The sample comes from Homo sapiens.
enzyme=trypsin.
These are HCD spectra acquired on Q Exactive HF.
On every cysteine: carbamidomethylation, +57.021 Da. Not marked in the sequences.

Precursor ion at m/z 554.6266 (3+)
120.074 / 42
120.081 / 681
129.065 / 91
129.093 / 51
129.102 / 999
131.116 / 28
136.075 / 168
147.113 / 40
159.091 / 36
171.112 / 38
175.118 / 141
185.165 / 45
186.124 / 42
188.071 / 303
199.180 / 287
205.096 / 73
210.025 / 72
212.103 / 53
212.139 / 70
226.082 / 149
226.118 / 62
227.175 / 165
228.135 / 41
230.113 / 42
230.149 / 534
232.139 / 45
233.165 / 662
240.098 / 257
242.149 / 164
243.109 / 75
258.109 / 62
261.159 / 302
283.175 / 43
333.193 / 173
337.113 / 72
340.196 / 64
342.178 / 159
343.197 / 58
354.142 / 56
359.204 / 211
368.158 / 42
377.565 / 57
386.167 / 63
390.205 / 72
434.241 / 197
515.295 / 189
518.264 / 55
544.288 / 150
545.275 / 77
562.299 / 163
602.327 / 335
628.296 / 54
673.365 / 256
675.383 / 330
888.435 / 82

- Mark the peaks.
  120.08: imm. F
233.17: a2
675.38: y5
261.16: b2
434.24: y3
333.19: y2
562.30: y4
342.18: NQV internal
544.29: y4-H2O
888.44: b7
545.28: y4-NH3
205.10: y1
390.21: b3
386.17: EQQ internal
343.20: LQT internal
518.26: b4
368.16: EQQ-H2O internal
159.09: imm. W

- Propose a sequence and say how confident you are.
  FLEQQNQVLQTKW
Match confidence: 99%

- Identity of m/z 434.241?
  The peak at m/z 434.241 is y3: the last 3 residues (TKW), charge 1+.

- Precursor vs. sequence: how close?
  theoretical_mz=554.6264; error=+0.4 ppm.

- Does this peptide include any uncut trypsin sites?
  Total missed: 1 (after K12).

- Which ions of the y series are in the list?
  y1, y2, y3, y4 and y5.